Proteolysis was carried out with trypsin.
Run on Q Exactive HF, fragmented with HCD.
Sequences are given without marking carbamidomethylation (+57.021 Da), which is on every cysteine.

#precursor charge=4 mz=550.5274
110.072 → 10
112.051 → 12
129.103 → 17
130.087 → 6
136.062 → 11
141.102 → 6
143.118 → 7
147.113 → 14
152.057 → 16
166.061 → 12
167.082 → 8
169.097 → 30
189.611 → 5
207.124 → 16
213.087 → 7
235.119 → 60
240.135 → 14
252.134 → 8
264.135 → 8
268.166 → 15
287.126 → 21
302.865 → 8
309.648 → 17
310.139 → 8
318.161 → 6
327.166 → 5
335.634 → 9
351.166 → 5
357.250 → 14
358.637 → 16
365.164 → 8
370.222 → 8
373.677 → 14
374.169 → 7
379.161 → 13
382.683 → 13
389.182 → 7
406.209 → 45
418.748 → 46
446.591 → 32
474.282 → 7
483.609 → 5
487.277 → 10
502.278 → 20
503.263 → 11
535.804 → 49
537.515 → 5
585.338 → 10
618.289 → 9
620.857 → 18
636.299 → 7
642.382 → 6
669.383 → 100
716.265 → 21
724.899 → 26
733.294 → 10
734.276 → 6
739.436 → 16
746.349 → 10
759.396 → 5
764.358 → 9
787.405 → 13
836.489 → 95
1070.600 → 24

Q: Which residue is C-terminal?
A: Lysine, K.

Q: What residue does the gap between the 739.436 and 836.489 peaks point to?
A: Subtraction gives 97.053, which matches the residue mass of proline (P) (97.053).

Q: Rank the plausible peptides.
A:
  EKS[Phospho]PPDQPAVPHPPPSTPIK - 0.99

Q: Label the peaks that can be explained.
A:
m/z 110.072: immonium H
m/z 129.103: y1-H2O
m/z 130.087: y1-NH3
m/z 141.102: internal-PA-CO
m/z 147.113: y1
m/z 169.097: internal-PA
m/z 207.124: internal-PH-CO
m/z 213.087: internal-PD
m/z 235.119: internal-PH
m/z 240.135: b2-H2O
m/z 268.166: internal-PAV
m/z 310.139: internal-PPD
m/z 327.166: b3-H3PO4
m/z 357.250: y3
m/z 358.637: b6-H2O 2+
m/z 370.222: y7 2+
m/z 382.683: b7-H3PO4 2+
m/z 418.748: y8 2+
m/z 446.591: y13 3+
m/z 487.277: y9 2+
m/z 502.278: internal-PAVPH
m/z 535.804: y10 2+
m/z 585.338: y11 2+
m/z 620.857: y12 2+
m/z 636.299: b6-H3PO4
m/z 642.382: y6
m/z 669.383: y13 2+
m/z 716.265: b6-H2O
m/z 724.899: y14-NH3 2+
m/z 734.276: b6
m/z 739.436: y7
m/z 764.358: b7-H3PO4
m/z 836.489: y8
m/z 1070.600: y10

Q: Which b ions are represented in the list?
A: b6.

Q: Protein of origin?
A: Alpha-adducin (ADD1, P35611), residues 598 to 617.

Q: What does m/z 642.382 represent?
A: Ion y6 is the peak at m/z 642.382: the last 6 residues (PSTPIK), charge 1+.

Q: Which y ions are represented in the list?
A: y1, y3, y6, y7, y8, y9, y10, y11, y12 and y13.